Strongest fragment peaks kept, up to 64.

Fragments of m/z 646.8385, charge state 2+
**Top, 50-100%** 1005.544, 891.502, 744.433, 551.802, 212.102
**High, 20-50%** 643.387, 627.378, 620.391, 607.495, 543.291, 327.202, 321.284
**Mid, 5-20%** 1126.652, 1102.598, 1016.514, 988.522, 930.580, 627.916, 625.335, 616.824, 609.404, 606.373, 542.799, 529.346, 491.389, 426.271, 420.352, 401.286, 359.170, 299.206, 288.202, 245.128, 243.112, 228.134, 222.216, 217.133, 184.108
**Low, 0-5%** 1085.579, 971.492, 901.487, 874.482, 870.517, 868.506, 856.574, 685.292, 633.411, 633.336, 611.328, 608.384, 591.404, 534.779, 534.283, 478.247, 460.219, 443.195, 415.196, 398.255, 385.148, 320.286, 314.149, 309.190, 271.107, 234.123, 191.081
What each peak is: y2 = 288.202, y3 = 401.286, y4 = 529.346, y5 = 643.387, y6 = 744.433, y7 = 891.502, y8 = 1005.544, y9 = 1102.598, y9^2+ = 551.802, b1 = 191.081, y7-NH3 = 874.482, y8-NH3 = 988.522, y9-NH3 = 1085.579, y9-H2O^2+ = 542.799, y9-NH3^2+ = 543.291, b3-NH3 = 385.148, int(PN-CO) = 184.108, int(PN) = 212.102, int(PNF) = 359.170, int(PNFT) = 460.219
Best match: [+43.0058]-FPNFTNQLLR, near certain
Formula: C59H89N17O16
Monoisotopic mass: 1291.6673 Da
Error: -3.8 ppm
Backbone bonds with an ion: 8 of 9
Taxon: Homo sapiens
Precursor neutral mass: 1291.662 Da

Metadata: Sample: Homo sapiens. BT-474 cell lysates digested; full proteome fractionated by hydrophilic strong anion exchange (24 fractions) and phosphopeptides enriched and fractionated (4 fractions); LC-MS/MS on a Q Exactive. Conditions of this sample: strain: BT-474; material: cultured breast cancer cells; extract: full proteome, hydrophilic strong anion exchange fractionation; fraction: 2. Protease used: trypsin. Ion dissociation was performed by HCD.